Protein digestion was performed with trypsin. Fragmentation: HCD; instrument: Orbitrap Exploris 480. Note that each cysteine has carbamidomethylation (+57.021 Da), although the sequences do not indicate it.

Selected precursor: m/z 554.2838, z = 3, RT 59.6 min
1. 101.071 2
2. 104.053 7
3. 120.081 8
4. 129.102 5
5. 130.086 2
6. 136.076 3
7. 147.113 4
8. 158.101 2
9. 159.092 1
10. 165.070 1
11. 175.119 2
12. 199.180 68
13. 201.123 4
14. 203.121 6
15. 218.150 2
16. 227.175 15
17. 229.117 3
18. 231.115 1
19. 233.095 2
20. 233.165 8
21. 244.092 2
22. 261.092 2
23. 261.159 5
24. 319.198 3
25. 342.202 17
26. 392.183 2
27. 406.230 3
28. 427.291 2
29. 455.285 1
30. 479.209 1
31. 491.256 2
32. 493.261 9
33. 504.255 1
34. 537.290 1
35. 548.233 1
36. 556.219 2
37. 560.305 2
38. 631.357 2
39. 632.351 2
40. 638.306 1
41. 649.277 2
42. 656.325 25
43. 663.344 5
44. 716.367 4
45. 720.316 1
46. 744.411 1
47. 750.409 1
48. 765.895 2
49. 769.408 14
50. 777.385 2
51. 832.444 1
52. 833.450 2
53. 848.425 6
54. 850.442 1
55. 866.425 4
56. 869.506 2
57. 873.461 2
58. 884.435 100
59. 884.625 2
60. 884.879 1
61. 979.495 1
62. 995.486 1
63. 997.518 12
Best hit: MVDQWKEIAGEQVK
Estimated confidence: fairly confident, 90%
Modifications: none
Observed mass: 1659.830 Da
Order not shown by the fragments: M1-V2, D3-K6, I8-A9, G10-V13
Annotated peaks:
1. 101.071 2 (immonium Q)
2. 104.053 7 (immonium M)
3. 120.081 8 (n/a)
4. 129.102 5 (y1-H2O)
5. 130.086 2 (y1-NH3)
6. 136.076 3 (n/a)
7. 147.113 4 (y1)
8. 158.101 2 (n/a)
9. 159.092 1 (immonium W)
10. 165.070 1 (n/a)
11. 175.119 2 (n/a)
12. 199.180 68 (n/a)
13. 201.123 4 (n/a)
14. 203.121 6 (a2)
15. 218.150 2 (n/a)
16. 227.175 15 (n/a)
17. 229.117 3 (n/a)
18. 231.115 1 (b2)
19. 233.095 2 (n/a)
20. 233.165 8 (n/a)
21. 244.092 2 (n/a)
22. 261.092 2 (n/a)
23. 261.159 5 (n/a)
24. 319.198 3 (n/a)
25. 342.202 17 (n/a)
26. 392.183 2 (n/a)
27. 406.230 3 (n/a)
28. 427.291 2 (n/a)
29. 455.285 1 (n/a)
30. 479.209 1 (n/a)
31. 491.256 2 (n/a)
32. 493.261 9 (n/a)
33. 504.255 1 (n/a)
34. 537.290 1 (n/a)
35. 548.233 1 (n/a)
36. 556.219 2 (n/a)
37. 560.305 2 (y5)
38. 631.357 2 (n/a)
39. 632.351 2 (n/a)
40. 638.306 1 (n/a)
41. 649.277 2 (n/a)
42. 656.325 25 (n/a)
43. 663.344 5 (n/a)
44. 716.367 4 (n/a)
45. 720.316 1 (n/a)
46. 744.411 1 (y7)
47. 750.409 1 (n/a)
48. 765.895 2 (n/a)
49. 769.408 14 (n/a)
50. 777.385 2 (n/a)
51. 832.444 1 (n/a)
52. 833.450 2 (n/a)
53. 848.425 6 (n/a)
54. 850.442 1 (n/a)
55. 866.425 4 (n/a)
56. 869.506 2 (n/a)
57. 873.461 2 (y8)
58. 884.435 100 (n/a)
59. 884.625 2 (n/a)
60. 884.879 1 (n/a)
61. 979.495 1 (n/a)
62. 995.486 1 (n/a)
63. 997.518 12 (n/a)